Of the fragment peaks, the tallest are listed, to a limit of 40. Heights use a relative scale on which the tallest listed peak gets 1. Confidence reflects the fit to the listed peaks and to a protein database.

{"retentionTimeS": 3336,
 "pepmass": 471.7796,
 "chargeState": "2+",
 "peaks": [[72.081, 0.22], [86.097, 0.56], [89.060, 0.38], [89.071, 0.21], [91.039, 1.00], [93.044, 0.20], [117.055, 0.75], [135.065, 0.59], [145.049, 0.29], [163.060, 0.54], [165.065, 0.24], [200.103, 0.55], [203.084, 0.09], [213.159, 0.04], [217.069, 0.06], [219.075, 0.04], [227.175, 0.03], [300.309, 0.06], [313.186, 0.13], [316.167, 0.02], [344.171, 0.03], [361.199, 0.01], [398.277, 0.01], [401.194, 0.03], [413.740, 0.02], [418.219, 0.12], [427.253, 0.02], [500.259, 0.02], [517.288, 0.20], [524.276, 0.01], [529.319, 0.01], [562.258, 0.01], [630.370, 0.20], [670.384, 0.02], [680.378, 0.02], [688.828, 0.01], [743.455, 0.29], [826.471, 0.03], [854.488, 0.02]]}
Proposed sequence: AQLIVGWR, very high
Modifications: none
Chemical formula: C44H71N13O10
Bonds covered: 5 of 7
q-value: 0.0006
Source protein: Kinesin-like protein KIF22 (Kif22, Q3V300)
Measured neutral mass: 941.545 Da
Order not fixed by the main ion series: A1-Q2, W7-R8
Identified fragments: 72.081 is imm V, 86.097 is imm L/I, 200.103 is b2, 313.186 is b3, 344.171 is y2-NH3, 361.199 is y2, 401.194 is y3-NH3, 418.219 is y3, 500.259 is y4-NH3, 517.288 is y4, 630.370 is y5, 743.455 is y6, 854.488 is y7-NH3

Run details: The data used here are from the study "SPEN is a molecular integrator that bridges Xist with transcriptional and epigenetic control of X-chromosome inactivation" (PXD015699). Source organism: Mus musculus. Recorded for this sample: material: nuclear extract; extract: GFP-trap immunoprecipitate. Proteolysis: trypsin. Acquired on Q Exactive HF-X with HCD.